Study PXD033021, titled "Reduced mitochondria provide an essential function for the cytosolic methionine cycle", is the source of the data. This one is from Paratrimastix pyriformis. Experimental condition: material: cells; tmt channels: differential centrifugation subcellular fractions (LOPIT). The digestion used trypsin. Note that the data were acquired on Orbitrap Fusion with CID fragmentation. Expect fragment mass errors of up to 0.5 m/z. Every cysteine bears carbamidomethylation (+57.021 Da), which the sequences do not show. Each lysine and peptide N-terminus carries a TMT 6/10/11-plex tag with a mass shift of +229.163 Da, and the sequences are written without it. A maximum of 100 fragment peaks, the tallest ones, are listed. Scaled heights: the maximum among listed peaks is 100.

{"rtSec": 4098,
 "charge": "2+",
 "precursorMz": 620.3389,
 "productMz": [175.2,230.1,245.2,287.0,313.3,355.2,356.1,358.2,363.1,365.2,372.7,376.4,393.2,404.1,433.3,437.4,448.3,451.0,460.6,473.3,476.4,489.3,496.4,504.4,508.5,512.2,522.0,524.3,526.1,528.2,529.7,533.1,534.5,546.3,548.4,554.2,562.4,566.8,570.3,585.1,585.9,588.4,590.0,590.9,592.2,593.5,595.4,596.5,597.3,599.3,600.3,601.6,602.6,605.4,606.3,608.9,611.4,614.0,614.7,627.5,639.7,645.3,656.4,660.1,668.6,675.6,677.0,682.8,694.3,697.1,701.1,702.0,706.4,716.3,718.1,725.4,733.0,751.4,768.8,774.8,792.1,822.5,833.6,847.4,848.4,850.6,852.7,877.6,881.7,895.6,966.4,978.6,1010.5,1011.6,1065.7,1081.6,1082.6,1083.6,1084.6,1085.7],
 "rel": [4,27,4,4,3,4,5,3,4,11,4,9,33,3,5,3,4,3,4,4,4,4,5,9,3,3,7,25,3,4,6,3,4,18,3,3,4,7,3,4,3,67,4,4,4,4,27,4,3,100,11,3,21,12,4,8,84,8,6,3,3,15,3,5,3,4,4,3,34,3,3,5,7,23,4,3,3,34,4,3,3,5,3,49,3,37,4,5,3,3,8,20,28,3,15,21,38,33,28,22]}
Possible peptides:
1. YMAVGVQSR (almost certain, 99%)
Mods: only the fixed ones
Molecular formula: C51[13C]4H91N14[15N]O15S
Theoretical neutral mass: 1238.6644 Da
Matched intensity: 39%
Stretches of unproven order: none
Interpreted peaks: 175.2: y1; 489.3: y4; 546.3: y5; 645.3: y6; 716.3: y7; 847.4: y8; 393.2: b1; 524.3: b2; 595.4: b3; 694.3: b4; 751.4: b5; 850.6: b6; 978.6: b7; 1065.7: b8; 365.2: a1; 496.4: a2; 611.4: precursor-H2O 2+; 596.5: b3 M+1; 848.4: y8 M+1